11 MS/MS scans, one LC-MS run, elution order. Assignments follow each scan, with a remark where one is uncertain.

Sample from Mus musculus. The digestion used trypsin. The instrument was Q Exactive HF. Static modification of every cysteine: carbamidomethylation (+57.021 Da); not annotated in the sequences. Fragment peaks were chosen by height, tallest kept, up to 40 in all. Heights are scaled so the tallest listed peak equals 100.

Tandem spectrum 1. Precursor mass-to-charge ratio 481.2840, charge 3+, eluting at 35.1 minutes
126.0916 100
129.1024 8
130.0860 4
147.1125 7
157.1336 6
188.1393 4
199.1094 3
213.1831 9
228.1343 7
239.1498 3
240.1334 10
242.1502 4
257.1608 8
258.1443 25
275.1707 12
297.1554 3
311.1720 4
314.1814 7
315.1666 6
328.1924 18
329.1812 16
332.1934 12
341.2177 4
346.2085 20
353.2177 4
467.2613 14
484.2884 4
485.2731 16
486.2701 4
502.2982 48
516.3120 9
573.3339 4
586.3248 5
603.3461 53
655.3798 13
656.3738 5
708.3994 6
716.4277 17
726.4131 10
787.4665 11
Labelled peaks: 147.1125 is y1+ +K, 603.3461 is y5+, 716.4277 is y6+ +I, 573.3339 is y10++, 726.4131 is b7+, 129.1024 is y1-H2O+, 130.0860 is y1-NH3+, 586.3248 is y5-NH3+, 708.3994 is b7-H2O+, 311.1720 is int(LSQ-H2O), 329.1812 is int(LSQ)
Potential peptides:
1) KPATLSQIGTNK(+56.03)K (less likely)

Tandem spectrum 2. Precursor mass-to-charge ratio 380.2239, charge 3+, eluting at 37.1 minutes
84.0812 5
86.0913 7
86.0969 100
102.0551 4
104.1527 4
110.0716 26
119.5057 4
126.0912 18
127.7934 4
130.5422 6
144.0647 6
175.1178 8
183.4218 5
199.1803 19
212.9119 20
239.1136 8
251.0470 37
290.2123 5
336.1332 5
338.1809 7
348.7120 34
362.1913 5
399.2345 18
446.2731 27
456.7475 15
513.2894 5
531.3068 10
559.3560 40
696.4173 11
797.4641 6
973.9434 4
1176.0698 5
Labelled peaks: 175.1178 is y1+ +R, 446.2731 is y3+ +K(+42.01)T, 559.3560 is y4+ +L, 696.4173 is y5+ +H, 348.7120 is y5++, 797.4641 is y6+ +T, 399.2345 is y6++, 456.7475 is y7++ +D, 513.2894 is y8++ +L, 199.1803 is a2+, 239.1136 is int(TH), 86.0969 is Imm-L/I, 110.0716 is Imm-H, 126.0912 is Imm-K(ac)-NH3
Potential peptides:
1) LLDTHLK(+42.01)TR (almost certain)
PTMs: acetylation on K7
Backbone bonds with an ion: 7 of 8

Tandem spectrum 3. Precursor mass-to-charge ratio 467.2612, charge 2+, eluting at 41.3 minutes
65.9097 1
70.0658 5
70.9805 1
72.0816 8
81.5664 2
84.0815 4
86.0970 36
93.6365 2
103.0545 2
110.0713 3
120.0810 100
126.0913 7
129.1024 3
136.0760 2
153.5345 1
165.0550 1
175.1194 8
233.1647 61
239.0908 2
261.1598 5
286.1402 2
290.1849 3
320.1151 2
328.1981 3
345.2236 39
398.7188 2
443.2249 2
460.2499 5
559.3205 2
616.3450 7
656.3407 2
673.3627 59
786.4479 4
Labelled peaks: 175.1194 is y1+ +R, 345.2236 is y2+ +K(+42.01), 460.2499 is y3+ +D, 559.3205 is y4+ +V, 616.3450 is y5+ +G, 673.3627 is y6+ +G, 786.4479 is y7+ +L, 261.1598 is b2+ +FL, 328.1981 is y2-NH3+, 443.2249 is y3-NH3+, 656.3407 is y6-NH3+, 233.1647 is a2+, 290.1849 is a3+, 286.1402 is int(DK(+42.01)), 72.0816 is Imm-V, 86.0970 is Imm-L/I, 120.0810 is Imm-F, 126.0913 is Imm-K(ac)-NH3
Potential peptides:
1) FLGGVDK(+42.01)R (almost certain)
PTMs: acetylation on K7
Backbone bonds with an ion: 7 of 7

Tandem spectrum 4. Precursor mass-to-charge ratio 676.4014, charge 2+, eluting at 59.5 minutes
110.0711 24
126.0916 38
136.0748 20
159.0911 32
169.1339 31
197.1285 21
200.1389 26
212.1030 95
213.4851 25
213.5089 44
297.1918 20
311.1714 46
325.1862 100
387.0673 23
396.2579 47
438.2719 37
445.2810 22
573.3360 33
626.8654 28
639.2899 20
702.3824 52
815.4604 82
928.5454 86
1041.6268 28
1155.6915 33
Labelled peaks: 445.2810 is y4+, 573.3360 is y5+ +Q, 702.3824 is y6+ +E, 815.4604 is y7+ +L, 928.5454 is y8+ +L, 1041.6268 is y9+ +I, 626.8654 is y11++ +PN, 197.1285 is b2+ +VP, 311.1714 is b3+ +N, 200.1389 is y2-H2O+, 169.1339 is a2+, 212.1030 is int(PN), 325.1862 is int(PNI), 438.2719 is int(PNIL), 126.0916 is Imm-K(ac)-NH3
Potential peptides:
1) VPNILLEQGK(+42.01)AK (highly likely)
PTMs: acetylation on K10
Backbone bonds with an ion: 8 of 11

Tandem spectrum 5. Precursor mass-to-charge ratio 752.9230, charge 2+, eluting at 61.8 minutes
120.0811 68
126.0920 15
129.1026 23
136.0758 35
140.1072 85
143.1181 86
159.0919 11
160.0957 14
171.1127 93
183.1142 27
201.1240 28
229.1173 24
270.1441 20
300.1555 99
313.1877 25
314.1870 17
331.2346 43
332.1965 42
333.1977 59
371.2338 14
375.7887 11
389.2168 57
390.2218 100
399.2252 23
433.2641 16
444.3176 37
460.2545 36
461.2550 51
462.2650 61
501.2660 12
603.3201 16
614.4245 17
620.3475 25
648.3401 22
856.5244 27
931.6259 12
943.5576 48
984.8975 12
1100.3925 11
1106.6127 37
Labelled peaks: 331.2346 is y2+ +K(+56.03)K, 444.3176 is y3+ +L, 614.4245 is y5+ +GI, 856.5244 is y8+ +GAN, 943.5576 is y9+ +S, 1106.6127 is y10+ +Y, 171.1127 is b2+ +AV, 300.1555 is b3+ +E, 399.2252 is b4+ +V, 129.1026 is y1-H2O+, 143.1181 is a2+, 136.0758 is Imm-Y
Potential peptides:
1) AVEVYSGANGILK(+56.03)K (highly likely)
PTMs: propionylation on K13
Backbone bonds with an ion: 8 of 13

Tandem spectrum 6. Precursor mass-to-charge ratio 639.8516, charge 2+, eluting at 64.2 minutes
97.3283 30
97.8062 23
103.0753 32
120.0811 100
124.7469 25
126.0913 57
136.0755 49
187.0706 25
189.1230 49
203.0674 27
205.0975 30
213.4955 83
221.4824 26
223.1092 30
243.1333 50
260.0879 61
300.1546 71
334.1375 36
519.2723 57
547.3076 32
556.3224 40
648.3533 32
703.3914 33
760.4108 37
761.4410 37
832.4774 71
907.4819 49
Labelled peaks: 547.3076 is y4+, 648.3533 is y5+ +T, 761.4410 is y6+ +L, 832.4774 is y7+ +A, 205.0975 is b2+ +FG, 334.1375 is b3+ +E, 300.1546 is int(GEL), 120.0811 is Imm-F
Potential peptides:
1) FGELALTK(+56.03)ESK (more likely than not)
2) FGELALTKESK(+56.03) (less likely)
The fragments leave the site open.

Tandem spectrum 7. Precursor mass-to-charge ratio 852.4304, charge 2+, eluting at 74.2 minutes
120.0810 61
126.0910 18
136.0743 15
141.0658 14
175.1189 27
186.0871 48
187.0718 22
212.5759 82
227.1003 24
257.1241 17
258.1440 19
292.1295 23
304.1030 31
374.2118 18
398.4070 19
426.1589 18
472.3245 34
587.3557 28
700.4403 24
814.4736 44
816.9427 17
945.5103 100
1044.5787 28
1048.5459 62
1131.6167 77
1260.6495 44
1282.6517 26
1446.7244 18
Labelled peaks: 175.1189 is y1+ +R, 472.3245 is y3+ +K(+56.03)L, 587.3557 is y4+ +D, 700.4403 is y5+ +L, 814.4736 is y6+ +N, 945.5103 is y7+ +M, 1044.5787 is y8+ +V, 1131.6167 is y9+ +S, 1260.6495 is y10+ +E, 1446.7244 is y12+ +GE, 186.0871 is b2+ +AN, 257.1241 is b3+ +A, 426.1589 is b5-NH3+, 187.0718 is int(GE)
Potential peptides:
1) ANAGEESVMNLDK(+56.03)LR as its M+1 isotope (highly likely)
PTMs: propionylation on K13
Backbone bonds with an ion: 11 of 14

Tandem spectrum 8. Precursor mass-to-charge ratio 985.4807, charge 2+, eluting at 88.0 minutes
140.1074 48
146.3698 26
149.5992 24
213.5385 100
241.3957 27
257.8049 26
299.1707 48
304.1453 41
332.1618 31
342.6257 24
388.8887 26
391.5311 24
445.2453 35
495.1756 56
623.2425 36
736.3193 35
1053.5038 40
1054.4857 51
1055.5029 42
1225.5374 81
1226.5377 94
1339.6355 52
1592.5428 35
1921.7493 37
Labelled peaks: 495.1756 is y3+ +CCR, 623.2425 is y4+ +Q, 736.3193 is y5+ +L, 1053.5038 is y8+ +GLF, 1225.5374 is y10+ +GD, 299.1707 is b3+ +ANI, 445.2453 is int(IM(+15.99)K(+56.03)), 1226.5377 is y10+ M+1
Potential peptides:
1) ANIM(+15.99)K(+56.03)LGDGLFLQCCR as its M+2 isotope (about even)

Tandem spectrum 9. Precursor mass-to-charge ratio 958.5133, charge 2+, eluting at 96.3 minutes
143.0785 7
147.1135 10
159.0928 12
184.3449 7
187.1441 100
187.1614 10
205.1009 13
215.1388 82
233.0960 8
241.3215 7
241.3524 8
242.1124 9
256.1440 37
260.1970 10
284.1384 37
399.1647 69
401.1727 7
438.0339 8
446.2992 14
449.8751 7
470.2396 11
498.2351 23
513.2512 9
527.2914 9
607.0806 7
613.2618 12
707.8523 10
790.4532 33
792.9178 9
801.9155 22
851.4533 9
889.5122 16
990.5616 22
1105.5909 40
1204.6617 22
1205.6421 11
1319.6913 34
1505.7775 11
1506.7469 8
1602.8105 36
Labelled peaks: 147.1135 is y1+ +K, 260.1970 is y2+ +I, 446.2992 is y4+ +SV, 790.4532 is y6+ +CK(+56.03), 889.5122 is y7+ +V, 990.5616 is y8+ +T, 1105.5909 is y9+ +D, 1204.6617 is y10+ +V, 1319.6913 is y11+ +D, 1505.7775 is y12+ +W, 1602.8105 is y13+ +P, 801.9155 is y13++, 851.4533 is y14++ +V, 215.1388 is b2+ +TI, 792.9178 is y13-H2O++, 187.1441 is a2+, 256.1440 is int(PW-CO), 284.1384 is int(PW), 399.1647 is int(PWD), 498.2351 is int(VPWD), 613.2618 is int(PWDVD), 159.0928 is Imm-W
Potential peptides:
1) TIVPWDVDTVCK(+56.03)SVIK (highly likely)
PTMs: propionylation on K12
Backbone bonds with an ion: 12 of 15

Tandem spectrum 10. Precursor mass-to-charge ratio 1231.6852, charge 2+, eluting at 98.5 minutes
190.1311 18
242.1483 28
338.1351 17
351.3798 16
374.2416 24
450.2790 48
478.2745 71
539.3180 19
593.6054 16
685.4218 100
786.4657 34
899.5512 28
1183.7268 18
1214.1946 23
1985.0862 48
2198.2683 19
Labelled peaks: 374.2416 is y3+ +K(+27.99)AK, 685.4218 is y6+ +PTL, 786.4657 is y7+ +T, 899.5512 is y8+ +L, 1985.0862 is y18+, 242.1483 is b3+ +GIA, 478.2745 is b5+ +VH, 450.2790 is a5+, 539.3180 is int(PTLK(+27.99)A)
Potential peptides:
1) GIAVHPELFSIDNGLLTPTLK(+27.99)AK (less likely)

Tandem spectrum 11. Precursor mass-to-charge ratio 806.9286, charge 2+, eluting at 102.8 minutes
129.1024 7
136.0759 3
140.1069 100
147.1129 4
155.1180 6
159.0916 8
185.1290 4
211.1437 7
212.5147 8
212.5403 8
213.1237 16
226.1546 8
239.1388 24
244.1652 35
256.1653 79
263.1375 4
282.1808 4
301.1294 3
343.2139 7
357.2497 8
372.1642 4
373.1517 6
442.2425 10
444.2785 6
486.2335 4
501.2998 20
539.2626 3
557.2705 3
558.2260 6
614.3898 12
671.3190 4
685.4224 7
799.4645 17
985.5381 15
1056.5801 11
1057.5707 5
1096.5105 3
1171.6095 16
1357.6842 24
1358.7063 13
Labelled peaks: 147.1129 is y1+ +K, 244.1652 is y2+ +P, 357.2497 is y3+ +L, 444.2785 is y4+ +S, 501.2998 is y5+ +G, 614.3898 is y6+ +L, 685.4224 is y7+ +A, 343.2139 is y7++, 799.4645 is y8+ +N, 985.5381 is y9+ +W, 1056.5801 is y10+ +A, 1171.6095 is y11+ +D, 1357.6842 is y12+ +W, 256.1653 is b2+ +AK(+56.03), 442.2425 is b3+ +W, 557.2705 is b4+ +D, 129.1024 is y1-H2O+, 226.1546 is y2-H2O+, 239.1388 is b2-NH3+, 539.2626 is b4-H2O+, 185.1290 is int(AL), 211.1437 is int(LP), 301.1294 is int(WN), 372.1642 is int(AWN), 373.1517 is int(WDA), 486.2335 is int(K(+56.03)WD), 159.0916 is Imm-W
Potential peptides:
1) AK(+56.03)WDAWNALGSLPK (highly likely)
PTMs: propionylation on K2
Backbone bonds with an ion: 12 of 13